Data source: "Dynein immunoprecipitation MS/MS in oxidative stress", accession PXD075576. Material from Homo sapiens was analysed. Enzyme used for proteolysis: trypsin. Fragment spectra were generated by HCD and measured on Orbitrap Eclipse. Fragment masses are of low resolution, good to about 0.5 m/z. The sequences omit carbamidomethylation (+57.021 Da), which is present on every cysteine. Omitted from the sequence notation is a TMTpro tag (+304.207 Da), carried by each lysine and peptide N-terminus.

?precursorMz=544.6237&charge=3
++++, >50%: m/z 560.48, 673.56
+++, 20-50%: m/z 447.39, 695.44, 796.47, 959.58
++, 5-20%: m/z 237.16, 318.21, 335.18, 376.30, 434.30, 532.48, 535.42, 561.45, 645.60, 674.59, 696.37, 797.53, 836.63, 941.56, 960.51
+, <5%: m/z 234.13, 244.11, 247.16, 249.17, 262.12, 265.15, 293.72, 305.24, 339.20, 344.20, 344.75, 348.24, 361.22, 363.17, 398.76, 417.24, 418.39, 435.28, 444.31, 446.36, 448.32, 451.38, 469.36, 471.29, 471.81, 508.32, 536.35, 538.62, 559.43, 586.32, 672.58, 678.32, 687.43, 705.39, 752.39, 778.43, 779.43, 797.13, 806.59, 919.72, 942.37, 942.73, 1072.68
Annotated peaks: 335.18 = y(2) +CR, 434.30 = y(3) +V, 535.42 = y(4) +T, 695.44 = y(5) +C, 796.47 = y(6) +T, 959.58 = y(7) +Y, 1072.68 = y(8) +I, 376.30 = b(1) +A, 447.39 = b(2) +A, 560.48 = b(3) +L, 673.56 = b(4) +I, 836.63 = b(5) +Y, 469.36 = b(6)++ +T, 318.21 = y(2)-NH3, 417.24 = y(3)-NH3, 778.43 = y(6)-H2O, 941.56 = y(7)-H2O, 471.29 = y(7)-H2O++, 532.48 = a(3), 645.60 = a(4), 435.28 = y(3) M+1, 448.32 = b(2) M+1, 536.35 = y(4) M+1, 561.45 = b(3) M+1, 674.59 = b(4) M+1, 696.37 = y(5) M+1, 779.43 = y(6)-H2O M+1, 942.37 = y(7)-H2O M+1, 960.51 = y(7) M+1
Leading candidate: AALIYTCTVCR (very high)
Elemental formula: C64[13C]7H119N17[15N]2O20S2 | Calculated mass: 1630.8496 Da | Explained intensity: 85% | Bond coverage: 9 of 10 | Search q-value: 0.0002 | Observed mass: 1630.849 Da | Order taken from the database: C10-R11